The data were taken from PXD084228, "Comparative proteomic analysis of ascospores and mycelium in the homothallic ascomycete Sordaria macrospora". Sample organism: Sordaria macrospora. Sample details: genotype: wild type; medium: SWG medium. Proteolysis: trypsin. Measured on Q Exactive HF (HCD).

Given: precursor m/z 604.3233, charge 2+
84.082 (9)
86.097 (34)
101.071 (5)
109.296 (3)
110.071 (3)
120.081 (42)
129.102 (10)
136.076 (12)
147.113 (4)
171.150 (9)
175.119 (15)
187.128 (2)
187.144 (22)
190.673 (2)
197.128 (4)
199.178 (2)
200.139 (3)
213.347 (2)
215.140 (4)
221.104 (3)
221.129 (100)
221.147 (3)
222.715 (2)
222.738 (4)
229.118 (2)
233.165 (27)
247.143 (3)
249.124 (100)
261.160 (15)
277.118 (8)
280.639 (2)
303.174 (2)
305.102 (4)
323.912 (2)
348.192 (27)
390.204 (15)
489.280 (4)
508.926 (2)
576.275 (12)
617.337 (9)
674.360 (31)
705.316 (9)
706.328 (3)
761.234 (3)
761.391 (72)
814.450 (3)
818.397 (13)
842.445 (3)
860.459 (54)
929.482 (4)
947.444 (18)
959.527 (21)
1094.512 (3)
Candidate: TFVVSGGASGLGR (confidence 90%)
Elemental formula: C52H86N16O17; Monoisotopic mass: 1206.6357 Da; Bonds covered: 7 of 12; From protein: Ketoreductase domain-containing protein (SMACR_01574, A0A8S9A0C7); Location: 7-19; Neutral mass: 1206.632 Da
Fragment matches: [(221.129, "a2"), (249.124, "b2"), (761.391, "y9"), (860.459, "y10"), (120.081, "immonium F"), (86.097, "immonium L/I"), (674.360, "y8"), (348.192, "b3"), (959.527, "y11"), (175.119, "y1"), (617.337, "y7"), (489.280, "y5"), (842.445, "y10-H2O"), (247.143, "FV internal")]
Likely co-fragmented peptide: IFEIEGESQR, charge 2, m/z 604.31; its peaks: b2 261.160, b3 390.204, y5 576.275, y6 705.316, b7 818.397, y8 947.444, y9 1094.512